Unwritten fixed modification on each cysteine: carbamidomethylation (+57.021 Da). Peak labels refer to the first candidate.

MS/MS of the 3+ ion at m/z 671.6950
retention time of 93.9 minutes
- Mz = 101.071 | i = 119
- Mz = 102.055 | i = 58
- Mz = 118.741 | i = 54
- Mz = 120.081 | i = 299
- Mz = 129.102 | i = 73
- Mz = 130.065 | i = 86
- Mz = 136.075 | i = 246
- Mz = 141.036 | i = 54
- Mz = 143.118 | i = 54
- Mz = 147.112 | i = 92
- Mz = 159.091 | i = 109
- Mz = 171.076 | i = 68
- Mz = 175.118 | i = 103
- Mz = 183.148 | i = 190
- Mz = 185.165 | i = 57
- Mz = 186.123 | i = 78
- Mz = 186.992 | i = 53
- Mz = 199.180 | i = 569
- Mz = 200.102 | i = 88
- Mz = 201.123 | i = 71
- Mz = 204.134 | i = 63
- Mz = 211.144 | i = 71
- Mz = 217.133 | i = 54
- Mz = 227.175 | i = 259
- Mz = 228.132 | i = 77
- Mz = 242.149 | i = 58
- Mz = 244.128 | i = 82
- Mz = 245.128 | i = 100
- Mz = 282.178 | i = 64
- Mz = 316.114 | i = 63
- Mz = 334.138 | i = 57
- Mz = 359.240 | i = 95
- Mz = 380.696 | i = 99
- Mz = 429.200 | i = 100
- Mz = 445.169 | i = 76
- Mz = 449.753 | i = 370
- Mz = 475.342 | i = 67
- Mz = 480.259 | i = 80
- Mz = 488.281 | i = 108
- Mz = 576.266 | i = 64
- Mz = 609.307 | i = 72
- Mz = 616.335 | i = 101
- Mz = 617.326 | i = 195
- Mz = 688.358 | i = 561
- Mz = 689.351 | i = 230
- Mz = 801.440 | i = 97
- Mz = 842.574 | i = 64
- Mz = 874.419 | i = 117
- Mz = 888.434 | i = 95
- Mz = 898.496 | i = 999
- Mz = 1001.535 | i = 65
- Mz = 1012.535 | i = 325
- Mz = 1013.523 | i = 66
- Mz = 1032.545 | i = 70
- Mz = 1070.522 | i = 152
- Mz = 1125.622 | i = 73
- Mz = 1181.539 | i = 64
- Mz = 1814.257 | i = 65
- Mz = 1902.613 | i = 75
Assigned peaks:
- 175.118: y1 +R
- 359.240: y3 +AL
- 488.281: y4 +E
- 617.326: y5 +E
- 688.358: y6 +A
- 801.440: y7 +L
- 898.496: y8 +P
- 449.753: y8(2+)
- 1012.535: y9 +N
- 1125.622: y10 +L
- 227.175: b2 +II
- 689.351: b6
- 888.434: b8 +AQ
- 1001.535: b9 +L
- 199.180: a2
- 183.148: internal PL-CO
- 200.102: internal AQ
- 211.144: internal PL
- 228.132: internal LN
- 242.149: internal QL
- 282.178: internal PLA
- 316.114: internal EDA
- 334.138: internal DAF
- 429.200: internal IEDA
- 101.071: Imm-Q
- 102.055: Imm-E
- 120.081: Imm-F
Top candidate: IIEDAFAQLNPLAEEALR 0.99
Precursor mass error: +2.6 ppm
Bonds covered: 11 of 17
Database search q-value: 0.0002
Taxon: Marchantia polymorpha
Precursor neutral mass: 2012.063 Da
Order taken from the database: E3-F6, A7-Q8, A16-L17

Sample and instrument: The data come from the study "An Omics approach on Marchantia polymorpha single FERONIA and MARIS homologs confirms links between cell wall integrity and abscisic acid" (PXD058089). organism=Marchantia polymorpha. Sample conditions: run type: fraction series; material: thallus with rhizoids; pooled conditions: Tak-1, Tak-2, Mpfer-1, Mpmri-1; extract: strong cation exchange fractionation; fraction: SCX fraction 6. Proteolysis: trypsin. The peptide ions were fragmented by HCD; the mass spectrometer was Q Exactive Plus.